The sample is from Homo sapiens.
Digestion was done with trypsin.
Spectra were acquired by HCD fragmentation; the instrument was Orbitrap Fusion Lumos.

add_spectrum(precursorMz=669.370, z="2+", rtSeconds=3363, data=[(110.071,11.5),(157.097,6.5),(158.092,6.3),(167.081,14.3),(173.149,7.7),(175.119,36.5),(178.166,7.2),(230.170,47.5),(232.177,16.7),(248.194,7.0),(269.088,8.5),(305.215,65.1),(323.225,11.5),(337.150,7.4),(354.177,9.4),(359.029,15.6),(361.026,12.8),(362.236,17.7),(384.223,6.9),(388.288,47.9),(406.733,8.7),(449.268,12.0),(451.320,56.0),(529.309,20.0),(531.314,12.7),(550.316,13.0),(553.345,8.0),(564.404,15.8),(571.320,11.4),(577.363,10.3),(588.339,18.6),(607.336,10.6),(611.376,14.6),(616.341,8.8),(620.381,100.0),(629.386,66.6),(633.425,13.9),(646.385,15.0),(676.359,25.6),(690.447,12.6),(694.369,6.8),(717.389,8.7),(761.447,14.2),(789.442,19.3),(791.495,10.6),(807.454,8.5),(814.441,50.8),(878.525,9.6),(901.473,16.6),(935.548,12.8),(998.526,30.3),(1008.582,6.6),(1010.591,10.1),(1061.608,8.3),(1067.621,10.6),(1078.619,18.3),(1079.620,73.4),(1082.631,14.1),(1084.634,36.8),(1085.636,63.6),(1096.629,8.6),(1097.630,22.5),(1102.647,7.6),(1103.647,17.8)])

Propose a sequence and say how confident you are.
[+304.2071]-GSTGS[+79.9663]LK[+304.2071] (very high)

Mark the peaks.
305.215 = cleaved tag, 362.236 = b1, 449.268 = b2, 451.320 = y1, 550.316 = b3, 564.404 = y2, 607.336 = b4, 620.381 = precursor-H3PO4++, 633.425 = y3-H3PO4, 676.359 = b5-H3PO4, 690.447 = y4-H3PO4, 789.442 = b6-H3PO4, 791.495 = y5-H3PO4, 878.525 = y6-H3PO4